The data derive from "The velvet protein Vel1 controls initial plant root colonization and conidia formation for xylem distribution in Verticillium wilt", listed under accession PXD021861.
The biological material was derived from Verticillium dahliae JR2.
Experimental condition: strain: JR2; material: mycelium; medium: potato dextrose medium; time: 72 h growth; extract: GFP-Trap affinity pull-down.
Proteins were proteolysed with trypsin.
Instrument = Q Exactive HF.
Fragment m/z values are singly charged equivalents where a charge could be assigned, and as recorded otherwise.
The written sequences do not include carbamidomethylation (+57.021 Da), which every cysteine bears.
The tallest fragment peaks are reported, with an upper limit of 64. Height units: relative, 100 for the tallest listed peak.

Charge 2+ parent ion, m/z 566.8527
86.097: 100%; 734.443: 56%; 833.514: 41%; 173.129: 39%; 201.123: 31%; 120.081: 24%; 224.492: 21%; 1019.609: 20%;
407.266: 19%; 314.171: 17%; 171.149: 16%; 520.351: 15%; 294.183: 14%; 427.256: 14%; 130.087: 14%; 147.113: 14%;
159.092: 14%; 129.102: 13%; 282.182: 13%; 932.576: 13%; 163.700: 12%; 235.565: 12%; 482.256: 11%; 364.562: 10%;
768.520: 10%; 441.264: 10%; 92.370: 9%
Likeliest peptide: LSVVDVLLFK
Certainty: near certain, 99%
Could also be: -
Modified residues: none; Monoisotopic mass: 1131.6903 Da; Backbone bonds with an ion: 8 of 9; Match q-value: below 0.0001; From protein: NADH-ubiquinone oxidoreductase 14.8 kDa subunit (BJF96_g1619, A0A2J8CN66); Protein's organism: Verticillium dahliae; Stretches of unproven order: D5-V6
Annotation:
86.097: 100% (L/I immonium); 734.443: 56% (y6); 833.514: 41% (y7); 173.129: 39% (a2); 201.123: 31% (b2); 120.081: 24% (F immonium); 224.492: 21% (unassigned); 1019.609: 20% (y9);
407.266: 19% (y3); 314.171: 17% (internal VVD); 171.149: 16% (unassigned); 520.351: 15% (y4); 294.183: 14% (y2); 427.256: 14% (internal VDVL); 130.087: 14% (y1-NH3); 147.113: 14% (y1);
159.092: 14% (unassigned); 129.102: 13% (y1-H2O); 282.182: 13% (b3-H2O); 932.576: 13% (y8); 163.700: 12% (unassigned); 235.565: 12% (unassigned); 482.256: 11% (unassigned); 364.562: 10% (unassigned);
768.520: 10% (unassigned); 441.264: 10% (unassigned); 92.370: 9% (unassigned)